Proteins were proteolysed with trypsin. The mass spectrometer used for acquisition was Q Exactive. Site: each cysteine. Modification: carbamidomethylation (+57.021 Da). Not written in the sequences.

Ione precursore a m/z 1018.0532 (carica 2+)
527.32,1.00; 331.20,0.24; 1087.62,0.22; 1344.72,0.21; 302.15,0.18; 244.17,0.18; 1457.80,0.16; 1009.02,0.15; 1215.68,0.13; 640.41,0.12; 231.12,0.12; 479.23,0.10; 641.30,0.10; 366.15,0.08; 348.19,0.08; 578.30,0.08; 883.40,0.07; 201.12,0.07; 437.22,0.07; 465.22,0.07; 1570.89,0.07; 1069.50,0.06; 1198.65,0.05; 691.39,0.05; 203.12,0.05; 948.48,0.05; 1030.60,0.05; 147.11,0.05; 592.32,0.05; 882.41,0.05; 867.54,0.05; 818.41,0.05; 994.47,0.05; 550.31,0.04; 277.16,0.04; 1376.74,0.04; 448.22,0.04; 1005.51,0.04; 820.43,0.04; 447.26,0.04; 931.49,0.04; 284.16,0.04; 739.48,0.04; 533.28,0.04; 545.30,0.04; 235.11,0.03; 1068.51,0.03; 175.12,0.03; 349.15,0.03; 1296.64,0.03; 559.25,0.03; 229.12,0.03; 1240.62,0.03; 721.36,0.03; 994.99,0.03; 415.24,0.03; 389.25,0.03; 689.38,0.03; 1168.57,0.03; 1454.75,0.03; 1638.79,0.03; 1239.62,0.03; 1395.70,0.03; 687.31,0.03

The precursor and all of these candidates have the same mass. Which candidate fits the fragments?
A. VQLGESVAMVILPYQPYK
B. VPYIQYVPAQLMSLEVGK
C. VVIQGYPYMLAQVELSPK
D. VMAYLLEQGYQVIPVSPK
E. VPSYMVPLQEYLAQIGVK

VMAYLLEQGYQVIPVSPK, listed as D. Per candidate, the matched b and y ions number 1 for A, 1 for B, 3 for C, 24 for D and 3 for E.

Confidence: 0.99
Explained peaks: 527.32 y5, 331.20 y3, 1087.62 y10, 1344.72 y12, 302.15 b3, 244.17 y2, 1457.80 y13, 1215.68 y11, 640.41 y6, 231.12 b2, 479.23 internal MAYL, 366.15 internal MAY, 348.19 internal AYL, 578.30 b5, 437.22 a4, 465.22 b4, 1570.89 y14, 1198.65 y11-17, 691.39 b6, 203.12 a2, 948.48 b8, 1030.60 y9, 147.11 y1, 867.54 y8, 550.31 a5, 277.16 internal YL, 448.22 internal GYQV, 1005.51 b9, 820.43 b7, 284.16 internal PVS, 739.48 y7, 235.11 internal AY, 349.15 internal QGY, 1296.64 b11, 1168.57 b10, 1395.70 b12